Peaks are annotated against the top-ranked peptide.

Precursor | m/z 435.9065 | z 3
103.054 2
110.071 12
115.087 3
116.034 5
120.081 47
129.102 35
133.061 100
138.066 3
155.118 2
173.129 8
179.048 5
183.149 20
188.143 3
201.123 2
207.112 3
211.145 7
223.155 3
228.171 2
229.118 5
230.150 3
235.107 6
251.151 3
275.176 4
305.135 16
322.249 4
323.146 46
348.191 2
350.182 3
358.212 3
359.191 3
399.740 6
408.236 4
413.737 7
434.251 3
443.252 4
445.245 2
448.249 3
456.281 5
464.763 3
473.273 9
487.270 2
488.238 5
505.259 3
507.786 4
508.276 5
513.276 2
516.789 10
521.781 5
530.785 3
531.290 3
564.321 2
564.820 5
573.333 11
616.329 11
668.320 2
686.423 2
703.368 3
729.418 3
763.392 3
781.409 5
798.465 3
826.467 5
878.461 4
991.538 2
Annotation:
mz,ion
116.03,y1-NH3
120.08,F immonium
133.06,y1
229.12,y2-NH3
230.15,b2
348.19,b6-H2O++
358.21,internal-PIF
359.19,b3
413.74,b7++
445.25,internal-PIFS
487.27,b8++
488.24,b4
521.78,b9-H2O++
530.79,b9++
531.29,b9++ iso1
616.33,b5
798.47,a7
826.47,b7
Candidates, best first:
- KTEEKPIFSLN | 99%
Precursor mass error: +0.0 ppm; Explained intensity: 42%; Cleavages seen: 8 of 10; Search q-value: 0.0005

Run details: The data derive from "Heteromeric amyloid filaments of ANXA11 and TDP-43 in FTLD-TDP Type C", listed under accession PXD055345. organism=Homo sapiens. The protease used was chymotrypsin. Run on Q Exactive Plus, fragmented with HCD.